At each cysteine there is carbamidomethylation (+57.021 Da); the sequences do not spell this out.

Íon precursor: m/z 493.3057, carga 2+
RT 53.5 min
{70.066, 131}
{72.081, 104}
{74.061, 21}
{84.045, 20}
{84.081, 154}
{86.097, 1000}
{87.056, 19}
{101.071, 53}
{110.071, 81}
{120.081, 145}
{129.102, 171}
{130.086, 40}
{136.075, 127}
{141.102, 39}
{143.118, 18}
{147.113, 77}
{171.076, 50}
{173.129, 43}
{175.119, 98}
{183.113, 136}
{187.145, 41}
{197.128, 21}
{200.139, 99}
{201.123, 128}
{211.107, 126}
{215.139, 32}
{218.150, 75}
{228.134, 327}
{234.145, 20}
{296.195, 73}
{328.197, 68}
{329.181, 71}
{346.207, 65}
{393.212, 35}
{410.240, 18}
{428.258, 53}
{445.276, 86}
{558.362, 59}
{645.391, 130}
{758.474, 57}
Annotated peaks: 72.081 [imm(V)] | 84.045 [imm(Q-NH3)] | 84.081 [imm(K-NH3)] | 86.097 [imm(L/I)] | 87.056 [imm(N)] | 101.071 [imm(Q)] | 129.102 [y1-H2O] | 130.086 [y1-NH3] | 147.113 [y1] | 200.139 [a2] | 201.123 [y2-NH3] | 211.107 [b2-NH3] | 218.150 [y2] | 228.134 [b2] | 328.197 [y3-H2O] | 329.181 [y3-NH3] | 346.207 [y3] | 410.240 [b4-H2O] | 428.258 [b4] | 445.276 [y4] | 558.362 [y5] | 645.391 [y6] | 758.474 [y7]
Possible identities:
1) LNLSIVQAK 99%
Modified residues: none; Elemental formula: C44H80N12O13; Precursor error: +0.1 ppm; Intensity explained: 73%; Protein match: C2 domain-containing protein (DPMN_051086, A0A9D4CID8); Species: Dreissena polymorpha; Neutral mass: 984.597 Da

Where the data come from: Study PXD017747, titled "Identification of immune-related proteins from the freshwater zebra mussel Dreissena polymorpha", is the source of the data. This sample is of Dreissena polymorpha origin. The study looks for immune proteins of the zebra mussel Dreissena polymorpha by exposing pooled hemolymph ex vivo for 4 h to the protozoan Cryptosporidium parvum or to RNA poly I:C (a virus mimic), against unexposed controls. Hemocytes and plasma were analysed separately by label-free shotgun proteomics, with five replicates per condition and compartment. The peptides come from proteins digested with trypsin. The mass spectrometer was Q Exactive HF.